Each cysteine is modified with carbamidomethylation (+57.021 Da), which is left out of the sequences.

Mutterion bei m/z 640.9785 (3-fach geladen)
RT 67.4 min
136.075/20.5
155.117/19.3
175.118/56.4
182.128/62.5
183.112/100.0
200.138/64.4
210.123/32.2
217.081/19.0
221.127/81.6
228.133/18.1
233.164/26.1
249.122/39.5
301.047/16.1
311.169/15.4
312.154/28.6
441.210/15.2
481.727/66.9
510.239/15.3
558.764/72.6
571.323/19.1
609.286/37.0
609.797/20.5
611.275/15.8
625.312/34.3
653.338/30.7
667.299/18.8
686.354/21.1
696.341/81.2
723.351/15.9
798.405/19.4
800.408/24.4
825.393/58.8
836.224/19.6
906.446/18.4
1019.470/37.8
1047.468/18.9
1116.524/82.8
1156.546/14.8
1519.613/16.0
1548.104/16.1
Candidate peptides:
  QVTFLDTPGHEAFTAMR (confidence 99%)
Mods: none
Formula: C85H129N23O26S
Explained intensity: 65%
Backbone bonds with an ion: 10 of 16
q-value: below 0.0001
Protein: Translation initiation factor IF-2 (infB, A0A0K2GJQ7)
Location: 387-403
Taxon: Nitrospira moscoviensis
Precursor neutral mass: 1919.914 Da
Order not fixed by the main ion series: Q1-V2, T3-F4, L5-D6, F13-M16
Interpreted peaks:
- y1, 175.118
- y5, 625.312
- y6, 696.341
- y7, 825.393
- y8^2+, 481.727
- y9, 1019.470
- y9^2+, 510.239
- y10, 1116.524
- y10^2+, 558.764
- y11^2+, 609.286
- y13^2+, 723.351
- b2, 228.133
- b2-H2O, 210.123
- b3-H2O, 311.169
- b3-NH3, 312.154
- b5-H2O, 571.323
- b6-H2O, 686.354
- a2, 200.138
- internal DT, 217.081
- internal TF-CO, 221.127
- internal TF, 249.122

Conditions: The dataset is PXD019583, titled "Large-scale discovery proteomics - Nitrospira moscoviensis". Source organism: Nitrospira moscoviensis. Protease used: trypsin. The data come from Q Exactive.